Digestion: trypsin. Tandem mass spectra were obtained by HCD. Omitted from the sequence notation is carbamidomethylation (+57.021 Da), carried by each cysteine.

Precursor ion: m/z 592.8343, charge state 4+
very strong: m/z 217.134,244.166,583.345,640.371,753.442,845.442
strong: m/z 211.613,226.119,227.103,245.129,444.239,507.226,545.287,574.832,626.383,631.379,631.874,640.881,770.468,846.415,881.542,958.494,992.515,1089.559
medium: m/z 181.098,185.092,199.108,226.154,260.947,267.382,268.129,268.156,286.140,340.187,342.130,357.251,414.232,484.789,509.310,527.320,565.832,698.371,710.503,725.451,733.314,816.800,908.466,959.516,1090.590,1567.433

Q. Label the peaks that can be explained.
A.
244.166,y2
357.251,y3
583.345,y5
698.371,y6
845.442,y7
992.515,y8
1089.559,y9
545.287,y9²⁺
444.239,b4
640.371,b6
753.442,b7
881.542,b8
484.789,b9²⁺
226.154,y2-H2O
574.832,b11-H2O²⁺
631.379,b12-H2O²⁺
631.874,b12-NH3²⁺
725.451,a7
181.098,int PT-H2O
185.092,int SP
199.108,int PT
217.134,int PF-CO
227.103,int PQ(deam)
245.129,int PF
268.129,int SPT-H2O
286.140,int SPT
340.187,int PQ(deam)I
342.130,int DPQ(deam)
414.232,int KSPT
507.226,int PFFD
733.314,int PFFDPQ(deam)

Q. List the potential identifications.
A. GRVMPVLKSPTIPFFDPQ(deam)IPK
Conf.: 99%

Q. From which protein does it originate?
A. Beta-casein (CSN2, P05814), residues 112 to 132.